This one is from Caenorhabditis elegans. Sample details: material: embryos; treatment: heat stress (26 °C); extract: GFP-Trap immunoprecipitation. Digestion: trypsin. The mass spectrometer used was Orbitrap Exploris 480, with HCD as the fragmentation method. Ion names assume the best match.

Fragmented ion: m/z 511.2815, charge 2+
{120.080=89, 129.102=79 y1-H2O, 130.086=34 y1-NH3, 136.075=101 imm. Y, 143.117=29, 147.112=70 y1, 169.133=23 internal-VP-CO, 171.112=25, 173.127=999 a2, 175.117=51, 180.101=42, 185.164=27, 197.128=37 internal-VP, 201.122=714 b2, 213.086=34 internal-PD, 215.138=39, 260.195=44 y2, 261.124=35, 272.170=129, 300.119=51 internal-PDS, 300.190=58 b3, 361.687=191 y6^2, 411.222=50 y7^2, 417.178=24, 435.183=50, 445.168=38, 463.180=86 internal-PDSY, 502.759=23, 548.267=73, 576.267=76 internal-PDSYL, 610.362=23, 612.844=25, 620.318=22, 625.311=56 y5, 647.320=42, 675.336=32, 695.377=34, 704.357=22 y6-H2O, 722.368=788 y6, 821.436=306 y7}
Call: SIVPDSYLK, confident
Calculated mass: 1020.5492 Da; Error: -0.7 ppm; Matched intensity: 82%; Bonds covered: 5 of 8; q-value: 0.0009; Protein match: Serine/threonine-protein phosphatase 2A activator (CELE_Y71H2AM.20, Q9BL35); Position in protein: 216-224; Observed mass: 1020.548 Da